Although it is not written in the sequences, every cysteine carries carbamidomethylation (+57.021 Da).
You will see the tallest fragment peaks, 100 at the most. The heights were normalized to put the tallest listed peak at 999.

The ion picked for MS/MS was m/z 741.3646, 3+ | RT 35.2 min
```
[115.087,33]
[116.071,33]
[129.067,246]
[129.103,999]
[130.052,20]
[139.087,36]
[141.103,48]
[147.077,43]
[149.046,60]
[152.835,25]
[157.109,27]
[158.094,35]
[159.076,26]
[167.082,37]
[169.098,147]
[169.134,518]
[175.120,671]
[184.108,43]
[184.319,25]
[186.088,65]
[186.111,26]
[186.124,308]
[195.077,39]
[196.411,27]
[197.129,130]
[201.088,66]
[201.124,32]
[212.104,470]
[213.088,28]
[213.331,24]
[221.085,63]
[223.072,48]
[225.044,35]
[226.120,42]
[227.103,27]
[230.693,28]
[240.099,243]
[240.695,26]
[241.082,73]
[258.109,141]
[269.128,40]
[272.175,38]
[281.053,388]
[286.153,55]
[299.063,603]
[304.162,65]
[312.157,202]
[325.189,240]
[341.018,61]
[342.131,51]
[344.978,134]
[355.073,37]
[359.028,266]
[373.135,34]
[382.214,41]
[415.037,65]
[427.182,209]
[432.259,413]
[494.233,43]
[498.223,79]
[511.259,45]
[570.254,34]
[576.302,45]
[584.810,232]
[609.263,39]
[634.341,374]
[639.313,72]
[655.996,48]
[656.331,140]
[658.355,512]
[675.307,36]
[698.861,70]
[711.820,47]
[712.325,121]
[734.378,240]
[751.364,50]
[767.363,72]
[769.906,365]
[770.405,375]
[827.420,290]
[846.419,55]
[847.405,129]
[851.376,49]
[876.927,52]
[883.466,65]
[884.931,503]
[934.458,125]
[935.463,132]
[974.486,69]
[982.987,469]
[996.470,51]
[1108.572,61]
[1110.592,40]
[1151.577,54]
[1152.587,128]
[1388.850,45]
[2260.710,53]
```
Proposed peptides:
1) EQPVDDAAEVPQREPEKER (99%)
Chemical formula: C92H148N28O36
Calculated mass: 2221.0611 Da
Error: +4.9 ppm
Taxon: Homo sapiens
Neutral mass: 2221.072 Da
Order taken from the database: E1-Q2, P11-E14, P15-E16
Annotation:
157.109: y1-H2O
158.094: y1-NH3
175.120: y1
240.099: b2-H2O
241.082: b2-NH3
258.109: b2
286.153: y2-H2O
304.162: y2
312.157: int. PVD
325.189: int. QPV
373.135: int. DDAA
427.182: int. PVDD
432.259: y3
498.223: int. PVDDA
576.302: y9-NH3++
584.810: y9++
634.341: y10++
658.355: y5
698.861: y11++
734.378: y12++
769.906: y13++
770.405: y13++ 13C
827.420: y14++
884.931: y15++
934.458: y16++
974.486: y17-NH3++
982.987: y17++
1151.577: y9-NH3

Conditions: The biological material was derived from Homo sapiens. Fragmentation was carried out by HCD.